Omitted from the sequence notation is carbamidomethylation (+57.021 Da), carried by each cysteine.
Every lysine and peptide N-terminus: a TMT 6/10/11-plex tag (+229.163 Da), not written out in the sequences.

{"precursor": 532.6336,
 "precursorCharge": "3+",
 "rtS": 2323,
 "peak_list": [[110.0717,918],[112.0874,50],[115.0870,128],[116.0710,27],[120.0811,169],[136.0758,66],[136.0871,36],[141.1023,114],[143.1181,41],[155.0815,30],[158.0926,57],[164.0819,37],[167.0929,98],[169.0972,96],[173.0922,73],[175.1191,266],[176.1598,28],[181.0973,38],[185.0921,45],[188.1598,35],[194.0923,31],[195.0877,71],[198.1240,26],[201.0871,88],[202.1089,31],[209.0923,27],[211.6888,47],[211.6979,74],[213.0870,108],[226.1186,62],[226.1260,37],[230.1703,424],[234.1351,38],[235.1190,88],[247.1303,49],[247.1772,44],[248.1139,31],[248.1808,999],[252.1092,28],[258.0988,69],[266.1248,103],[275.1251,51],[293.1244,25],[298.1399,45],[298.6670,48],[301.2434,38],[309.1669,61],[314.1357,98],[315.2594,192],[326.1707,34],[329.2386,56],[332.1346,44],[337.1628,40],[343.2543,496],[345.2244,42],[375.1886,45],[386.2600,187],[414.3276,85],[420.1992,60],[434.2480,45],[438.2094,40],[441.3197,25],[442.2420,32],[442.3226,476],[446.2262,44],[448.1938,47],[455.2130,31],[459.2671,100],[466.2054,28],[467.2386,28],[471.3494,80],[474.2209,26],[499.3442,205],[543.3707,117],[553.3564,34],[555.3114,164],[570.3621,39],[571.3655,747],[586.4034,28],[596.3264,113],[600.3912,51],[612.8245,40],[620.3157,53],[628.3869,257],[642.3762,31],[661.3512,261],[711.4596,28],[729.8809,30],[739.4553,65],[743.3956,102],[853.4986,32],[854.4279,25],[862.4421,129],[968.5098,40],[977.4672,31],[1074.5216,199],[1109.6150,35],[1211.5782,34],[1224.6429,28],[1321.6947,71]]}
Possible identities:
* VGIEPQFHNGLR [very high]
Modifications: only the fixed ones | Elemental formula: C69[13C]4H115N20[15N]O19 | Calculated mass: 1594.8783 Da | Intensity explained: 31% | Bond coverage: 9 of 11 | Source protein: Acetylglutamate kinase (argB, Q6V1L5) | Location: 81-92 | Neutral mass: 1594.879 Da | Residues whose order the peaks leave open: P5-Q6, G10-L11
Fragment ions: 110.0717 -> imm(H); 230.1703 -> whole tag; 175.1191 -> y1; 628.3869 -> b4; 499.3442 -> b3; 386.2600 -> b2; 120.0811 -> imm(F); 596.3264 -> y5; 743.3956 -> y6; 459.2671 -> y4; 471.3494 -> a3; 158.0926 -> y1-NH3; 329.2386 -> b1; 600.3912 -> a4; 112.0874 -> imm(R-NH3); 298.6670 -> y5(2+); 345.2244 -> y3; 968.5098 -> y8; 301.2434 -> a1; 853.4986 -> b6; 442.2420 -> y4-NH3; 854.4279 -> y7-NH3

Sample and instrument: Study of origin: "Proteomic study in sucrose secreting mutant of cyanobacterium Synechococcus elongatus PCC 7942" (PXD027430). organism=Synechococcus elongatus PCC 7942 = FACHB-805. Sample details: strain: PCC 7942. Enzymatic digestion was performed using trypsin. For these measurements the instrument was Q Exactive HF.